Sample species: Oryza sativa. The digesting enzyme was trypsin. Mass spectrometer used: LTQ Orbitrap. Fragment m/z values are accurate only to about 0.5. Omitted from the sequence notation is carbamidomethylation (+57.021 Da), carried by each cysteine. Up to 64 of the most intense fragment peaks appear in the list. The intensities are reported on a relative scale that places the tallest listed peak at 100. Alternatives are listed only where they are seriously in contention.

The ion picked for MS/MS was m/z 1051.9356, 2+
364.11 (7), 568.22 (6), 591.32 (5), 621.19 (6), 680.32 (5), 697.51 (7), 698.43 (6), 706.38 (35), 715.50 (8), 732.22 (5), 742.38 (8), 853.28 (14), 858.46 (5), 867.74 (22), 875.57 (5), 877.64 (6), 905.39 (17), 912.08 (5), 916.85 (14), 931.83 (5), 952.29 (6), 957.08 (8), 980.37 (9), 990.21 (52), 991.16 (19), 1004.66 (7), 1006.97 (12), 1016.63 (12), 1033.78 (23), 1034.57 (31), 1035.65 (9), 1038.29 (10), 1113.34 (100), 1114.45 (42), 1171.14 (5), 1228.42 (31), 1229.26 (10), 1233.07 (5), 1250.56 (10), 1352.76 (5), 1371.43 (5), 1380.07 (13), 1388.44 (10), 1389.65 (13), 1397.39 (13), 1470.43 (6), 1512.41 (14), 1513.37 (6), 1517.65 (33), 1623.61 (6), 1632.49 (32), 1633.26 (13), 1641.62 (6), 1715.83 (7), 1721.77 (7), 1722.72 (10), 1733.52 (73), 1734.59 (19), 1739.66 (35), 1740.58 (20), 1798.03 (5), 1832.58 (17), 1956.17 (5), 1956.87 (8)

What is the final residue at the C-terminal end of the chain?
K, lysine.

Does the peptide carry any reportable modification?
No, nothing to report.

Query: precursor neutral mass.
It is 2101.857 Da, since (m/z − 1.00728) × 2 gives that value.

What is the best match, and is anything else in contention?
1. NGVVTDECDPYFDQVGCK, high, 99%

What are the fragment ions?
364.11 = y3, 591.32 = y5, 706.38 = y6, 853.28 = y7, 1113.34 = y9, 1228.42 = y10, 1388.44 = y11, 1517.65 = y12, 1632.49 = y13, 1733.52 = y14, 867.74 = y14(2+), 1832.58 = y15, 916.85 = y15(2+), 990.21 = b9, 1250.56 = b11, 1397.39 = b12, 1512.41 = b13, 1739.66 = b15, 1371.43 = y11-NH3, 568.22 = b6-H2O, 1623.61 = b14-NH3, 991.16 = b9+i, 1114.45 = y9+i, 1229.26 = y10+i, 1513.37 = b13+i, 1734.59 = y14+i, 1740.58 = b15+i